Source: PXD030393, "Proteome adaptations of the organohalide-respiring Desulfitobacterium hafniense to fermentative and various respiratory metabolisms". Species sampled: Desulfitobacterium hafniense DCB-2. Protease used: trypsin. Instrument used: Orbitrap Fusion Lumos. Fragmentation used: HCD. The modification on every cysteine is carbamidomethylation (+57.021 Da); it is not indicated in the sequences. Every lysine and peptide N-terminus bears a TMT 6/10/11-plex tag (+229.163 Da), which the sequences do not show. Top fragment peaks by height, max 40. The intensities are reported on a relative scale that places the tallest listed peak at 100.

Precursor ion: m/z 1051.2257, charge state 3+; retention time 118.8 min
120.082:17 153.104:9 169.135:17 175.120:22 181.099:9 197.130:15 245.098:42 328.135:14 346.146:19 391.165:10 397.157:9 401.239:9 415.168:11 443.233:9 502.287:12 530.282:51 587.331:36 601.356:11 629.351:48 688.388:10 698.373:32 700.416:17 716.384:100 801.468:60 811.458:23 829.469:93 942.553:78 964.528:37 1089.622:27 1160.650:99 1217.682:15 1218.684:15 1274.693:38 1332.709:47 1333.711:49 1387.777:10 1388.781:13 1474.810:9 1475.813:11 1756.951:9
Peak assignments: y1 +R (175.12), y5 (587.33), y6 +I (700.42), y7 +T (801.47), y8 +Y (964.53), y10 +PV (1160.65), y11 +N (1274.69), y12 +L (1387.78), y13 +S (1474.81), b2 +GN (401.24), b3 +E (530.28), b4 +V (629.35), b5 +S (716.38), b6 +I (829.47), b7 +I (942.55), b8 +F (1089.62), b9 +Q (1217.68), b10 +D (1332.71), b5-18 (698.37), b6-18 (811.46), a3 (502.29), a4 (601.36), a5 (688.39), int. PV-28 (169.14), int. PV (197.13), int. PM[Oxidation] (245.10), int. PM[Oxidation]T-18 (328.14), int. PM[Oxidation]T (346.15), int. FQD (391.17), immonium F (120.08), b9 iso1 (1218.68), b10 iso1 (1333.71), y12 iso1 (1388.78), y13 iso1 (1475.81)
Candidate peptides: {"GNEVSIIFQDPM[Oxidation]TSLNPVYTIGNQIR": "99%"}
Mods: oxidation on M12 | Monoisotopic mass: 3150.6222 Da | Error: +10.5 ppm | Intensity explained: 95% | Bond coverage: 18 of 25 | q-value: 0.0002 | Source protein: Oligopeptide/dipeptide ABC transporter, ATPase subunit (Dhaf_3018, B8FZY0) | Species: Desulfitobacterium hafniense | Precursor neutral mass: 3150.655 Da | Residues the ladder does not order: G1-N2, P11-T13, P17-V18, G22-I25